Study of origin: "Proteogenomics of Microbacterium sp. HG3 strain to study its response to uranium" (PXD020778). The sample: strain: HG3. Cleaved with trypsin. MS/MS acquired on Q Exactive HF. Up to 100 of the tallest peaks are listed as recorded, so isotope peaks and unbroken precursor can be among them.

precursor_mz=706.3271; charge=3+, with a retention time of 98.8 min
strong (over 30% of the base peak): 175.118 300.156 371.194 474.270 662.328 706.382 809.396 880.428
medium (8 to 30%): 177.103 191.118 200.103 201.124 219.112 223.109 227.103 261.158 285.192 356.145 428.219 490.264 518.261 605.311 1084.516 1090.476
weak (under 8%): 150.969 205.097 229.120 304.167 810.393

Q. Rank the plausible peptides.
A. AAGIDPEEYSGFAFGMGIER
ID confidence: high, 99%

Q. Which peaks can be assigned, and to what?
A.
y6	662.33
y7	809.40
y4	474.27
y1	175.12
y8	880.43
internal GIE	300.16
y5	605.31
internal FA-CO	191.12
y10	1084.52
internal PEE	356.15
b3	200.10
internal PE	227.10
internal FA	219.11
b11	1090.48
internal GF-CO	177.10
b5	428.22
y4-NH3 2+	229.12
y2	304.17
y7 M+1	810.39
internal GF	205.10

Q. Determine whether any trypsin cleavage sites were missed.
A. None.

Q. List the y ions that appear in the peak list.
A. y1, y2, y4, y5, y6, y7, y8 and y10.

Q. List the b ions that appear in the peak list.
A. b3, b5 and b11.

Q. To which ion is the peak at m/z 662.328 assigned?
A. The peak at m/z 662.328 is assigned to y6, which represents the last 6 residues (GMGIER), charge 1+.